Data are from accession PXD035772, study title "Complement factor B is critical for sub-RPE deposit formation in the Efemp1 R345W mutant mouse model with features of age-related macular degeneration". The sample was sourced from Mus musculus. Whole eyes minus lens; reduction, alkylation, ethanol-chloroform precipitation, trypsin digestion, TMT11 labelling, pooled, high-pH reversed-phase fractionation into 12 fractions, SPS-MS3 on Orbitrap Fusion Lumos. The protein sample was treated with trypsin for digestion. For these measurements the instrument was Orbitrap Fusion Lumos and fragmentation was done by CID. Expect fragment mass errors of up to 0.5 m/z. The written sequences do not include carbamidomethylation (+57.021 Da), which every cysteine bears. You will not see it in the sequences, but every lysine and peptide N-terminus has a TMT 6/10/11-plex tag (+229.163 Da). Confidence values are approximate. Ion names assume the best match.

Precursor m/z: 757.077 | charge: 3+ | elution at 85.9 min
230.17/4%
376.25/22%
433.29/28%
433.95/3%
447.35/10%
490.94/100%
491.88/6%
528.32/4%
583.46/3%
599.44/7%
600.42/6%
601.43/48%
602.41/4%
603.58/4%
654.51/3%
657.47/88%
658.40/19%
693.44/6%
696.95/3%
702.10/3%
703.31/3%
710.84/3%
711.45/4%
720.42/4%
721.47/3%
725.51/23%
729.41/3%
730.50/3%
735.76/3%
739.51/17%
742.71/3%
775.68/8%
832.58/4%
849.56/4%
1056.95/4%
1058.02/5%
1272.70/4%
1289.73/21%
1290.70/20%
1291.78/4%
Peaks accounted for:
| m/z | ion |
|---|---|
| 376.25 | y1 +K |
| 720.42 | y4 +NTE |
| 849.56 | y5 +E |
| 1289.73 | y9 |
| 433.29 | b3++ +YKD |
| 490.94 | b4++ +D |
| 654.51 | b7++ +PET |
| 710.84 | b8++ +L |
| 775.68 | b9++ +E |
| 1272.70 | y9-NH3 |
| 702.10 | b8-H2O++ |
| 1290.70 | y9 M+1 |
Top candidate: YKDDPETLENTEK
How sure: 0.99
Modifications: only the fixed ones
Molecular formula: C91[13C]12H164N19[15N]3O34
Matched intensity: 43%
Bond coverage: 6 of 12
From protein: ABPA2 (Scgb1b2, O35176)
Location: 51-63
Protein's organism: Mus musculus
Observed mass: 2268.209 Da